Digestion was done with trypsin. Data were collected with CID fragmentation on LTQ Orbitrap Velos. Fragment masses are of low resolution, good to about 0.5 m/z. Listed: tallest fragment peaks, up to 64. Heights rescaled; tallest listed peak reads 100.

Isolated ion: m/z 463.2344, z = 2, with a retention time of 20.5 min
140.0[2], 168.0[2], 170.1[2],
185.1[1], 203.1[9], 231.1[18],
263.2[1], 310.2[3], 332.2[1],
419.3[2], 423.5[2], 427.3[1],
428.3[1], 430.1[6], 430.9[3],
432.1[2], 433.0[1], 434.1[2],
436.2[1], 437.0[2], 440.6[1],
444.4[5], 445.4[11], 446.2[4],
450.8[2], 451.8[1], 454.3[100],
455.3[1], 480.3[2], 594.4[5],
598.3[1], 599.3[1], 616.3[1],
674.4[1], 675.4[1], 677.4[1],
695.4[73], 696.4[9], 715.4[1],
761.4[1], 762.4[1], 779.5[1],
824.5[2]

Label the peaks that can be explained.
310.2: y_2
594.4: y_5
695.4: y_6
231.1: b_2
446.2: b_4
203.1: a_2
454.3: precursor-H2O(2+)
696.4: y_6+i

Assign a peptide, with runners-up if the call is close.
TETNGIYK (confidence 99%)

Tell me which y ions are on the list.
y2, y5 and y6.